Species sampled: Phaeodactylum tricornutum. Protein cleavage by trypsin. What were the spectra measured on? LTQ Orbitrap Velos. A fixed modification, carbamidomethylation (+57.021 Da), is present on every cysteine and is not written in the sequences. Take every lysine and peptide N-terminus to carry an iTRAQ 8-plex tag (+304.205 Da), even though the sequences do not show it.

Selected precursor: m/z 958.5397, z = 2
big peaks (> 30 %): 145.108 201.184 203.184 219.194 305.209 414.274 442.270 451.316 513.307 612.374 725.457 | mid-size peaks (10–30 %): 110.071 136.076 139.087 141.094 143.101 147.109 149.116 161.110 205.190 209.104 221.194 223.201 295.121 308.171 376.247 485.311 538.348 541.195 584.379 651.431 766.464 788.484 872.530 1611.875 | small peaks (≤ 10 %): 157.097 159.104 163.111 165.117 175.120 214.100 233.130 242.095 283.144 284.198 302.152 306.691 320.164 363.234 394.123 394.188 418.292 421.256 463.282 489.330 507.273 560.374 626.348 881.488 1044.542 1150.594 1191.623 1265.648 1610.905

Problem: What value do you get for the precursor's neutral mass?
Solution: The neutral mass is 1915.065 Da, from (m/z − 1.00728) × 2.

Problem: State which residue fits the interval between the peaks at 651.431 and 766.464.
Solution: A gap of 115.033 fits aspartate (D), residue mass 115.027.

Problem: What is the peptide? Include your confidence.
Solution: HAVIFYDDLSK
Match confidence: almost certain, 99%

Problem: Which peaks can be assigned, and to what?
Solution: {"immonium H": 110.071, "immonium Y": 136.076, "internal AVI": 284.198, "cleaved tag": 305.209, "internal YDD": 394.123, "a1": 414.274, "b1": 442.270, "y1": 451.316, "a2": 485.311, "b2": 513.307, "y2": 538.348, "internal FYDD": 541.195, "a3": 584.379, "b3": 612.374, "y3": 651.431, "b4": 725.457, "y4": 766.464, "b5": 872.530, "y5": 881.488, "y6": 1044.542, "y7": 1191.623, "b8": 1265.648}

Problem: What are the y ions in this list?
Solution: y1, y2, y3, y4, y5, y6 and y7.